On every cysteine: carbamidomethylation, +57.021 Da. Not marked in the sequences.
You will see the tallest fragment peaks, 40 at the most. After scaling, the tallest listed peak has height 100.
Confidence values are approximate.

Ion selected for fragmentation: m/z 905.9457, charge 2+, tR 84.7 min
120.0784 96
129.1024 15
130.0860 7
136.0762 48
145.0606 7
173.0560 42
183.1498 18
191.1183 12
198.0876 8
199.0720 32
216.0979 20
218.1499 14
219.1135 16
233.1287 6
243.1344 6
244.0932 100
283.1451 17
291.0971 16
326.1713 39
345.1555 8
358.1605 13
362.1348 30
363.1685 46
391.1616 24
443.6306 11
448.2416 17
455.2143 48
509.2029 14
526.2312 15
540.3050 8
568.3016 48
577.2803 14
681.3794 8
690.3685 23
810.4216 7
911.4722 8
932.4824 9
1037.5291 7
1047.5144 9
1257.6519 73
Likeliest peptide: N[+0.9840]GAFYPLDELLETEAK
Match probability: 0.98
Modified residues: deamidation on N1 | Formula: C82H123N17O29 | Calculated mass: 1809.8673 Da | Precursor mass error: +5.3 ppm | Precursor neutral mass: 1809.877 Da
Annotated peaks:
120.0784 96 imm. F
129.1024 15 y1-18
130.0860 7 y1-17
136.0762 48 imm. Y
145.0606 7 a2
173.0560 42 b2
183.1498 18 none
191.1183 12 internal AF-28
198.0876 8 none
199.0720 32 none
216.0979 20 a3
218.1499 14 y2
219.1135 16 internal AF
233.1287 6 none
243.1344 6 internal EL
244.0932 100 b3
283.1451 17 none
291.0971 16 none
326.1713 39 internal PLD
345.1555 8 none
358.1605 13 internal LDE
362.1348 30 none
363.1685 46 a4
391.1616 24 b4
443.6306 11 none
448.2416 17 y4
455.2143 48 internal PLDE
509.2029 14 none
526.2312 15 none
540.3050 8 none
568.3016 48 internal PLDEL
577.2803 14 y5
681.3794 8 internal PLDELL
690.3685 23 y6
810.4216 7 none
911.4722 8 none
932.4824 9 y8
1037.5291 7 none
1047.5144 9 y9
1257.6519 73 y11

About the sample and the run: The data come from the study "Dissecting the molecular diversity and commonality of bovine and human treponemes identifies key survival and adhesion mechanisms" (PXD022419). Experimental condition: material: cell pellet. The proteins underwent trypsin digestion. Instrument for these spectra: Q Exactive.